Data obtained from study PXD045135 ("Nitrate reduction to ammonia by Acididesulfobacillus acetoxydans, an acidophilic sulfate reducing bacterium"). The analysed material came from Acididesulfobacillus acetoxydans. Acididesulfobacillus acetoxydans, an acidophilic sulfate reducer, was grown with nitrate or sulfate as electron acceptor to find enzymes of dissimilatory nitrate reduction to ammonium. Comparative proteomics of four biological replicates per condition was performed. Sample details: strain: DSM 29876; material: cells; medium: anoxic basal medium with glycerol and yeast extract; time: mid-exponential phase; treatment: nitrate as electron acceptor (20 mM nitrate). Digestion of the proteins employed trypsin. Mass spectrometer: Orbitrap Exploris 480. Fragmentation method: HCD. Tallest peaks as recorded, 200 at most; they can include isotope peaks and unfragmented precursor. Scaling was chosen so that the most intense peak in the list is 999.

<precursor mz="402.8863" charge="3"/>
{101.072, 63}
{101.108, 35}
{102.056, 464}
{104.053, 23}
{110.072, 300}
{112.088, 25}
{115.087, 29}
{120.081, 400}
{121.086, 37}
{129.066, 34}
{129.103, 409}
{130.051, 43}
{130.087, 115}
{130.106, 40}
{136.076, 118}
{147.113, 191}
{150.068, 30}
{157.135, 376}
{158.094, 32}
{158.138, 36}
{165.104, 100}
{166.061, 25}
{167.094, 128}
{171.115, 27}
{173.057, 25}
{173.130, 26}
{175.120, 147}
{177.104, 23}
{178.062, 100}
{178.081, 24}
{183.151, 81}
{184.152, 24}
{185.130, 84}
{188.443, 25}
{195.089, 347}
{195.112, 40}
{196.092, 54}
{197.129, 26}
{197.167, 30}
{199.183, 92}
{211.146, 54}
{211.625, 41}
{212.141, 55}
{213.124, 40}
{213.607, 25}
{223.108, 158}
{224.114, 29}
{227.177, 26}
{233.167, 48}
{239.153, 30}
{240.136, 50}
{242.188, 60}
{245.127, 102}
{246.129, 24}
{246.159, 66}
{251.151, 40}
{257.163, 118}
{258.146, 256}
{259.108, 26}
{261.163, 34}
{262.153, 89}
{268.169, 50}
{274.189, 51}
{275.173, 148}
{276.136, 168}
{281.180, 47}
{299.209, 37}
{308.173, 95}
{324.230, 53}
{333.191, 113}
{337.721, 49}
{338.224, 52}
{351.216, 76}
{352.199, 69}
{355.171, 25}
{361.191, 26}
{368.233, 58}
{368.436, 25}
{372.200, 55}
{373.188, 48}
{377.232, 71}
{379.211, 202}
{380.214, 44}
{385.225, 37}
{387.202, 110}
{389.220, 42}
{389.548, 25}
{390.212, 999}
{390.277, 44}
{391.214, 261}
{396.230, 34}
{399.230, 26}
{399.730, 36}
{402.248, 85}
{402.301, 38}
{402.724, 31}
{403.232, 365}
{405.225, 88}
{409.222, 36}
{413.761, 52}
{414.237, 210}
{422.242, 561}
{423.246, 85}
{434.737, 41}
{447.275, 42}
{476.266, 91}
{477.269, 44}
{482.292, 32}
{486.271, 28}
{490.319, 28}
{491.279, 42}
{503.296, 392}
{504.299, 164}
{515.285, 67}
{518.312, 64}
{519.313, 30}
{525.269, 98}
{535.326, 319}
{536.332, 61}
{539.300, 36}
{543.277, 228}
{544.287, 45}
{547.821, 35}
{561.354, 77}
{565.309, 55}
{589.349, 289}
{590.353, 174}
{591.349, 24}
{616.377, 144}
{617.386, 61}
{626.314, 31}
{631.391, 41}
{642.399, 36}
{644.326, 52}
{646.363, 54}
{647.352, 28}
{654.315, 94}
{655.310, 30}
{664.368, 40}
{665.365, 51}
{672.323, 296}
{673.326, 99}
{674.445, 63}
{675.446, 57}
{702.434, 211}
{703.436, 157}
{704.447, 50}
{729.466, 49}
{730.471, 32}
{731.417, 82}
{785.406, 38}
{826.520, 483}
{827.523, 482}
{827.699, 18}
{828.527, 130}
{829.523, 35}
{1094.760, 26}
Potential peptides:
  KLGDEELFQK, probability 99%
Molecular formula: C54H87N13O18; Calculated monoisotopic mass: 1205.6292 Da; Error: +6.5 ppm; Backbone bonds with an ion: 8 of 9; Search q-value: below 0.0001; Protein's organism: Acididesulfobacillus acetoxydans; Observed mass: 1205.637 Da; Residues whose order the peaks leave open: K1-L2
Peak identities: 147.113 y1, 275.173 y2, 422.242 y3, 211.625 y3++, 535.326 y4, 268.169 y4++, 664.368 y5, 242.188 b2, 299.209 b3, 414.237 b4, 543.277 b5, 672.323 b6, 785.406 b7, 129.103 y1-H2O, 130.087 y1-NH3, 257.163 y2-H2O, 258.146 y2-NH3, 646.363 y5-H2O, 396.230 b4-H2O, 525.269 b5-H2O, 654.315 b6-H2O, 101.108 a1, 515.285 a5, 644.326 a6, 389.220 internal LFQ, 101.072 imm. Q, 102.056 imm. E, 120.081 imm. F, 121.086 imm. F isotope, 130.106 y1-H2O isotope, 423.246 y3 isotope, 536.332 y4 isotope, 673.326 b6 isotope
Probable second peptide in the scan: ALGHPILLGASR [z=3] - 175.120 y1, 185.130 b2, 262.153 y2, 333.191 y3, 379.211 b4, 390.212 y4, 476.266 b5, 503.296 y5, 589.349 b6, 616.377 y6, 702.434 b7, 729.466 y7, 826.520 y8